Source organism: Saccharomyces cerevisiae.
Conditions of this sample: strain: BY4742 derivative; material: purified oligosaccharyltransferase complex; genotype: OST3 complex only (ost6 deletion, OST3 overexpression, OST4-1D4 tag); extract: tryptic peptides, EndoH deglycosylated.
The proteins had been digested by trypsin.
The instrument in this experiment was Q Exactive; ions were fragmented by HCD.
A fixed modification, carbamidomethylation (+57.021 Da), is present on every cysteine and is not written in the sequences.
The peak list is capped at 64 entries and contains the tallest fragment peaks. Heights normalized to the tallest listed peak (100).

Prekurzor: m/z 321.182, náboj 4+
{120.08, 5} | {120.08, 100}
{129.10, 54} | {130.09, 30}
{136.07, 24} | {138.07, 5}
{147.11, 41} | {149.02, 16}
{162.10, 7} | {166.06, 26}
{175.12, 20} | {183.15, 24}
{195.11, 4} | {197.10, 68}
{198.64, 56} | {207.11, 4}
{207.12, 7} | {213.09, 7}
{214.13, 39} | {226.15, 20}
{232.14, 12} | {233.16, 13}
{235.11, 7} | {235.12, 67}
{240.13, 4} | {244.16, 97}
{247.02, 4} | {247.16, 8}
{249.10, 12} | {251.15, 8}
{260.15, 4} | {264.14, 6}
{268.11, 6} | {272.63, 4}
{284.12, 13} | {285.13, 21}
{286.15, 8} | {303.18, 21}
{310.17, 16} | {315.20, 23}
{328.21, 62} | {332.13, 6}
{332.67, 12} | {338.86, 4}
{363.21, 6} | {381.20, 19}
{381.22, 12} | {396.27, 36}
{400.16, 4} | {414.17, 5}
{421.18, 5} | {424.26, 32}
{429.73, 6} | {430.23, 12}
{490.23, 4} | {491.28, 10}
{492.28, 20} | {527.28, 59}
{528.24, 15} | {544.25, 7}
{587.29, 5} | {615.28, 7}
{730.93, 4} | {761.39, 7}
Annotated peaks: 147.11 y1 +K, 244.16 y2 +P, 315.20 y3 +A, 430.23 y4 +D, 527.28 y5 +P, 264.14 y5^2, 332.67 y6^2 +H, 761.39 y7 +P, 381.20 y7^2, 429.73 y8^2 +P, 214.13 b2 +GR, 424.26 b4 +PI, 129.10 y1-18, 130.09 y1-17, 226.15 y2-18, 197.10 b2-17, 396.27 a4, 284.12 int. PDA, 421.18 int. HPDA, 544.25 int. PPHPD, 615.28 int. PPHPDA
Top hit: GRPIPPHPDAPK
Reliability: 99%
Modified residues: none | Calculated monoisotopic mass: 1280.6990 Da | Explained intensity: 47% | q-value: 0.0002 | Source protein: MAP-homologous protein 1 (MHP1, P43638) | Location: 332-343 | Species: Saccharomyces cerevisiae